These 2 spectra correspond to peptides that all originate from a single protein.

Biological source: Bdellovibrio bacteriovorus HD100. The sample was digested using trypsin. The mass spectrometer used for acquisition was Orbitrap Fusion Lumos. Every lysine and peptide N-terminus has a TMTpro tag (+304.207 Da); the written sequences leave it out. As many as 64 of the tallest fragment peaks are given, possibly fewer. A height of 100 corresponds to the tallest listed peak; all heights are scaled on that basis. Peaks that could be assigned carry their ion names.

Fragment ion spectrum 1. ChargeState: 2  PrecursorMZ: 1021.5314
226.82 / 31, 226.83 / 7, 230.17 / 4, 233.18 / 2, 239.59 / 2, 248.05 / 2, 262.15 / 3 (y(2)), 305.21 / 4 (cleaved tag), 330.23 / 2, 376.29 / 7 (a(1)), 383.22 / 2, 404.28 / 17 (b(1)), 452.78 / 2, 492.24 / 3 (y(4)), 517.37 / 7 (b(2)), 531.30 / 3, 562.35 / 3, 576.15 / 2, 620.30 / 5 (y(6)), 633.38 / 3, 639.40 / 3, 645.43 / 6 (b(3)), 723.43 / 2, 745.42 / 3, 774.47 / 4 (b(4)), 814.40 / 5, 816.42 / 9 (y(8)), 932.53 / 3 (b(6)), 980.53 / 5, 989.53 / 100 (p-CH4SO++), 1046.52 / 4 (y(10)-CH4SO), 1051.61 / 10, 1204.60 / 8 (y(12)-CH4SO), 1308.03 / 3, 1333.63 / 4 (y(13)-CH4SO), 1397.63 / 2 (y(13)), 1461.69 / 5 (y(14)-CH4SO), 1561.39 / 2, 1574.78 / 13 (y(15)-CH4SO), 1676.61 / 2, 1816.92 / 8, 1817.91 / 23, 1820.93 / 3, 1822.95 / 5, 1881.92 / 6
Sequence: VLQEGTFM(ox)PVGATESR - 0.99

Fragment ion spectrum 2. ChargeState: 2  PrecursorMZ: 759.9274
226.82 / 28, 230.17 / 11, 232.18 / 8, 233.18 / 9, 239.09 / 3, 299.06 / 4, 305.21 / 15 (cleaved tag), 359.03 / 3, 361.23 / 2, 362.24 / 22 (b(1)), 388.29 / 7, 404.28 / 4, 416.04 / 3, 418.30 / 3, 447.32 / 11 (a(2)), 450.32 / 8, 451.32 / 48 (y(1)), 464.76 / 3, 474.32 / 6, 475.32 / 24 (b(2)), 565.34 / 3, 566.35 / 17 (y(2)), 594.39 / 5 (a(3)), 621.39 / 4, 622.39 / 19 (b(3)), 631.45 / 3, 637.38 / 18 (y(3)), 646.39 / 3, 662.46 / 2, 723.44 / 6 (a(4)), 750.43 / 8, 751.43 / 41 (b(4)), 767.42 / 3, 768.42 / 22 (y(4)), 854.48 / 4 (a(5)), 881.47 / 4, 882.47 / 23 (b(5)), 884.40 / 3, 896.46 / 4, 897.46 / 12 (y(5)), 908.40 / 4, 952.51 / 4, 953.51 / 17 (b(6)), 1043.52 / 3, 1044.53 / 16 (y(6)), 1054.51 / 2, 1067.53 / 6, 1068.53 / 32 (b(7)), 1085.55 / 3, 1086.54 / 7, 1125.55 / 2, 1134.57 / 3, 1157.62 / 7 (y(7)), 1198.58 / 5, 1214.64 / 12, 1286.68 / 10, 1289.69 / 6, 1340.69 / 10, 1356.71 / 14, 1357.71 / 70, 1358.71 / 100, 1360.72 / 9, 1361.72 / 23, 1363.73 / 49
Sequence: GLFEMADK - 0.99

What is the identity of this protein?
Nitrogen fixation specific regulatory protein NifA (nifA, Q6MRD2).

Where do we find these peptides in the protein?
GLFEMADK (304-311), VLQEGTFMPVGATESR (333-348).

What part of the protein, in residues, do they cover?
covered=24; length=535 residues; coverage=4%